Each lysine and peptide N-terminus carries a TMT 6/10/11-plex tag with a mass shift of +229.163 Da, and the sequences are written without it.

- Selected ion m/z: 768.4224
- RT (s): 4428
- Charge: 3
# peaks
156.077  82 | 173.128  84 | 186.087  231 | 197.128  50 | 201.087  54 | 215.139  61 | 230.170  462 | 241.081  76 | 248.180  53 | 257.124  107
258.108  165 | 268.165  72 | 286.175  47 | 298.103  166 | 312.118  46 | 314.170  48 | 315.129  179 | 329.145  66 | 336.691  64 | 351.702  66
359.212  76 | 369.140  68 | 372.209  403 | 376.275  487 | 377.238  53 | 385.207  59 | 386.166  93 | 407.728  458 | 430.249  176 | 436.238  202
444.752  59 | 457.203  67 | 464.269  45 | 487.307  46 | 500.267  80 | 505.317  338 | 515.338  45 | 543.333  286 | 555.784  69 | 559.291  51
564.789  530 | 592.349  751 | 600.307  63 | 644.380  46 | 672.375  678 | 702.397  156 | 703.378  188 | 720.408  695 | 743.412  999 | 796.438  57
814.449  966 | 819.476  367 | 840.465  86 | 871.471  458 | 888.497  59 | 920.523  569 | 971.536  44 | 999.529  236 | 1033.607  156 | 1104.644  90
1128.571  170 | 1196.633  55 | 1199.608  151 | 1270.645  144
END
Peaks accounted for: 376.275 y1 +K, 505.317 y2 +E, 592.349 y3 +S, 720.408 y4 +Q, 819.476 y5 +V, 920.523 y6 +T, 1033.607 y7 +I, 1104.644 y8 +A, 359.212 b1 +E, 430.249 b2 +A, 543.333 b3 +I, 672.375 b4 +E, 743.412 b5 +A, 814.449 b6 +A, 871.471 b7 +G, 999.529 b8 +Q, 1128.571 b9 +E, 1199.608 b10 +A, 1270.645 b11 +A, 487.307 y2-H2O, 702.397 y4-H2O, 703.378 y4-NH3, 351.702 y4-H2O 2+, 796.438 b6-H2O, 515.338 a3, 644.380 a4, 971.536 a8, 186.087 internal GQ, 197.128 internal IT-H2O, 201.087 internal EA, 215.139 internal IT, 257.124 internal AGQ, 258.108 internal QE, 268.165 internal AIT-H2O, 286.175 internal AIT, 314.170 internal AIE, 315.129 internal GQE, 329.145 internal QEA, 385.207 internal AIEA, 386.166 internal AGQE, 230.170 whole tag
Candidates, best first: {"EAIEAAGQEAAITVQSEK": "99%"}
Theoretical neutral mass: 2302.2422 Da
Error: +1.4 ppm
Explained intensity: 78%
Cleavages seen: 17 of 17
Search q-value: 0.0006
Protein match: Nucleolar protein 56 (Nop56, Q8IGT5)
Taxon: Drosophila melanogaster

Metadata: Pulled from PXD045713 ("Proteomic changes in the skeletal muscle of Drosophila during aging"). This sample is of Drosophila melanogaster origin. Sample details: run type: fraction series; strain: w1118; material: thorax (skeletal muscle), male; mixed conditions: age 1 week and 8 weeks; fraction: 3. Digested with trypsin. Note that the data were acquired on Orbitrap Fusion with HCD fragmentation.